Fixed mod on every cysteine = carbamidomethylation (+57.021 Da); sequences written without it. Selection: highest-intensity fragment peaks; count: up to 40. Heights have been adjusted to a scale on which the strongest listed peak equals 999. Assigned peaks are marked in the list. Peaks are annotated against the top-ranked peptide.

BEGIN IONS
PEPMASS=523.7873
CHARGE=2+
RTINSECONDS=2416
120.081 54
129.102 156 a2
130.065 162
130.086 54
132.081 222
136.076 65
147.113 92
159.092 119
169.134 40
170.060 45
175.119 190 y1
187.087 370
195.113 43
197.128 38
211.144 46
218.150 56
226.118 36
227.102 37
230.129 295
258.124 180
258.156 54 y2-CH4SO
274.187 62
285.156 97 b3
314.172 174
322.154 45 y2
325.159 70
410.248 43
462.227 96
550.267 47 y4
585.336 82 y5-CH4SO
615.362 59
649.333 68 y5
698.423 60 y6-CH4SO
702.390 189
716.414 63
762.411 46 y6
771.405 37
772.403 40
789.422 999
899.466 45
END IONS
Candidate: VGQIVLDM[Oxidation]R - probable, 90%
Modifications: oxidation on M8; Chemical formula: C44H79N13O14S; Error: +1.0 ppm; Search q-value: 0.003; Neutral mass: 1045.560 Da; Order not shown by the fragments: V1-Q3, L6-D7

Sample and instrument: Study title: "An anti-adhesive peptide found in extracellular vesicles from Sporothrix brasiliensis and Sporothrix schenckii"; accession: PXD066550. The biological source of the sample is Sporothrix sp. Digestion was done with trypsin. MS2 spectra: HCD, acquired on Orbitrap Exploris 480.